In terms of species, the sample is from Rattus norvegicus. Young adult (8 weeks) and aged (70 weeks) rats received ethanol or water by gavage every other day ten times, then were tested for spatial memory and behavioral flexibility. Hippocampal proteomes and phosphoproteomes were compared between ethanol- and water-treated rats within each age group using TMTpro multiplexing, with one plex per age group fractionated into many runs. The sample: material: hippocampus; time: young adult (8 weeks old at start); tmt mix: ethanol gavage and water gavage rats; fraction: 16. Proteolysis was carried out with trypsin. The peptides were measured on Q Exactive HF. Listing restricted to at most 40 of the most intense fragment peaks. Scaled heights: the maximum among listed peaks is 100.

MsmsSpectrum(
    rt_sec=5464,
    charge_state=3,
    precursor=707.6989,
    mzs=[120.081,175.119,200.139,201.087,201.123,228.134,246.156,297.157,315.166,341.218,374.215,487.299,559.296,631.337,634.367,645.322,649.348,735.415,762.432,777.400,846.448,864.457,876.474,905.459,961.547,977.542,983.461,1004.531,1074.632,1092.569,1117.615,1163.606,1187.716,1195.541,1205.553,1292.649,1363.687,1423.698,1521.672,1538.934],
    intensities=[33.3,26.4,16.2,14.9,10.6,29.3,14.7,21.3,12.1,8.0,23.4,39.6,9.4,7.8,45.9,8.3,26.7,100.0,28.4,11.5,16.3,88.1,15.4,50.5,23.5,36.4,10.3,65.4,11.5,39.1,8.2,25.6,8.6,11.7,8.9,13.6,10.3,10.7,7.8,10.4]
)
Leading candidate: INSVSSGLAEADLETFLQAR
Confidence: 99%
Alternative assignments: none in contention
Modifications: none
Chemical formula: C91H149N25O33
Theoretical neutral mass: 2120.0750 Da
Mass error: -0.0 ppm
Matched intensity: 64%
Bond coverage: 15 of 19
Protein match: Citramalyl-CoA lyase, mitochondrial (Clybl, Q5I0K3)
Precursor neutral mass: 2120.075 Da
Order not fixed by the main ion series: I1-N2, V4-G7
Identified fragments: 120.08 -> imm(F) | 175.12 -> y1 | 200.14 -> a2 | 201.09 -> int. AE | 228.13 -> b2 | 246.16 -> y2 | 297.16 -> b3-H2O | 315.17 -> b3 | 374.22 -> y3 | 487.30 -> y4 | 634.37 -> y5 | 645.32 -> b7 | 735.42 -> y6 | 846.45 -> y7-H2O | 864.46 -> y7 | 977.54 -> y8 | 1092.57 -> y9 | 1163.61 -> y10 | 1292.65 -> y11 | 1363.69 -> y12